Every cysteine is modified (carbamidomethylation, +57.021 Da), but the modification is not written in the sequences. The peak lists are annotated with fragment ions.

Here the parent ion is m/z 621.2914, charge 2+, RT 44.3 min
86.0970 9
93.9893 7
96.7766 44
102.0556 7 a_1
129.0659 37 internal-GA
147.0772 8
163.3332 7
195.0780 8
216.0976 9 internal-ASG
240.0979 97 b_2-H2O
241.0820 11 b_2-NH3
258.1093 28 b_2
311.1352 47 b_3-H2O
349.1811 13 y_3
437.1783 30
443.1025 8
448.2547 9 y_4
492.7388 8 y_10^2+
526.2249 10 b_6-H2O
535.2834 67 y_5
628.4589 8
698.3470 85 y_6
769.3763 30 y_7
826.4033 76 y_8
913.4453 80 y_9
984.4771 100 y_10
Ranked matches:
  EQASGAYSVSSR (prob. 0.99)
Mods: none; Chemical formula: C50H80N16O21; Mass error: -0.1 ppm; Share of listed intensity explained: 85%; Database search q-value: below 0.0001; Protein's organism: Escherichia coli; Order not fixed by the main ion series: E1-Q2, S10-R12

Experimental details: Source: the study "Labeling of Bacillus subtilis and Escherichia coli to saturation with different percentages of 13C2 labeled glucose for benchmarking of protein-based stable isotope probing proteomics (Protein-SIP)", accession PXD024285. Species in the dataset: Escherichia coli and Bacillus subtilis subsp. subtilis 6051-HGW. Sample conditions: strain: K12; material: cells; medium: M9 minimal medium with glucose; treatment: glucose-2-13C labeling; dose: 0% 13C2 glucose (natural abundance). Digestion: trypsin. Fragmentation: HCD; instrument: Q Exactive Plus.